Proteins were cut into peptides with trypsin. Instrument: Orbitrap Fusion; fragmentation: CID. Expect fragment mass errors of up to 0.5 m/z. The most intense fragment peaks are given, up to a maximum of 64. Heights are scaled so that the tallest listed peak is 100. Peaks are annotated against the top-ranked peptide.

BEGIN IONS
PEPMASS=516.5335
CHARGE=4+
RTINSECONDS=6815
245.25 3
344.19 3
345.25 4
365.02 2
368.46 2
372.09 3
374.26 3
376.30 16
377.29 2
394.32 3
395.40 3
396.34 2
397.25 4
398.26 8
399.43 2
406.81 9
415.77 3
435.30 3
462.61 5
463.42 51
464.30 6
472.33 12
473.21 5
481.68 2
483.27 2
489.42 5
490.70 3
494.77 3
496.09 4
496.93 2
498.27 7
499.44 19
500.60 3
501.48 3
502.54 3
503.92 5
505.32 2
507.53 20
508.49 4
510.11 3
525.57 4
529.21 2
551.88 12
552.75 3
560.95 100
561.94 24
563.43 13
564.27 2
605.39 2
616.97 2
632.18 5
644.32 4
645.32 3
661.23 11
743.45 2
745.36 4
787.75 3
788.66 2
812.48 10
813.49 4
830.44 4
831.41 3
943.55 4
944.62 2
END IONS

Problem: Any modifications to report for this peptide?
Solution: Yes. Modification(s): a TMT 6/10/11-plex tag on the N-terminus, oxidation on M10 and a TMT 6/10/11-plex tag on K15.

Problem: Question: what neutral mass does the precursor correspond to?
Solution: That works out to 2062.105 Da: (m/z − 1.00728) × 4.

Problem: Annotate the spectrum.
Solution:
* 560.95 = y8^2+
* 463.42 = b7-18^2+
* 376.30 = y1
* 551.88 = y8-18^2+
* 472.33 = b7^2+ or y2-17
* 661.23 = y10^2+ or y4
* 812.48 = b6-18
* 489.42 = y2
* 644.32 = b4
* 830.44 = b6
* 813.49 = b6-18 iso1
* 943.55 = b7
* 944.62 = b7 iso1
* 743.45 = b5
* 377.29 = y1 iso1
* 529.21 = b3

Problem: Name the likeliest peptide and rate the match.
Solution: (tmt)-VEADVSLPSM(ox)QGDLK(tmt) (0.99)

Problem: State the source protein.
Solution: Protein AHNAK2 (AHNAK2, Q8IVF2), residues 1193 to 1207.